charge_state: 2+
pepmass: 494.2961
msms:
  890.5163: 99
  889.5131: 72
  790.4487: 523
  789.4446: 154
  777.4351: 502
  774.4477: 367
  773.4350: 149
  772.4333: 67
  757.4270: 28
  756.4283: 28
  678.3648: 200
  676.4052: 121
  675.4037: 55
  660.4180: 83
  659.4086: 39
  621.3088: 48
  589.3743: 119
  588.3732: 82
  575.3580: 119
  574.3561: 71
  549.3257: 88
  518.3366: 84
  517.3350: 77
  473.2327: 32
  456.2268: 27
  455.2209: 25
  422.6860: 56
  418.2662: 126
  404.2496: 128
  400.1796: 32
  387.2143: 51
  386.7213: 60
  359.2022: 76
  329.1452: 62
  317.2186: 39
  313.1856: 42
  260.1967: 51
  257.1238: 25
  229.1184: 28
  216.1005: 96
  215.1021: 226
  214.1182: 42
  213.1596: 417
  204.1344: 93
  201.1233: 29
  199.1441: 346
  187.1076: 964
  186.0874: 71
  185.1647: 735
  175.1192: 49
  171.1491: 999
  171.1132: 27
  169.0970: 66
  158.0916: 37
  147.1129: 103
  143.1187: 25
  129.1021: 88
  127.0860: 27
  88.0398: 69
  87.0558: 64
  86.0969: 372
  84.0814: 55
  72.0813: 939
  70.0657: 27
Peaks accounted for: y1 +K (147.11) | y2 +G (204.13) | y3 +I (317.22) | y4 +S (404.25) | y5 +L (517.34) | y6 +G (574.36) | y7 +T (675.40) | y8 +N (789.44) | b2 +VV (199.14) | b3 +N (313.19) | y1-H2O (129.10) | y2-NH3 (187.11) | a2 (171.15) | GL-CO internal (143.12) | GL internal (171.11) | LS internal (201.12) | VN internal (214.12) | immonium V (72.08) | immonium K-NH3 (84.08) | immonium L/I (86.10) | immonium N (87.06)
Top hit: VVNTGLSIGK
Probability correct: 0.99
Mods: none
Elemental formula: C43H78N12O14
Mass error: +1.6 ppm
Share of listed intensity explained: 47%
Backbone bonds with an ion: 8 of 9
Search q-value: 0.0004
Residues whose order the peaks leave open: none

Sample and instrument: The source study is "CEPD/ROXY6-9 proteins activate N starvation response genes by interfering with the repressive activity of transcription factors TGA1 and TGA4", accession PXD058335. organism=Arabidopsis thaliana. Sample details: strain: Col-0; material: root; treatment: biotin 150 µM, 1 h; extract: streptavidin pull-down of biotinylated proteins. The proteins had been digested by trypsin. Instrument | Q Exactive HF. Charge deconvolution was applied to those fragments whose charge was readable.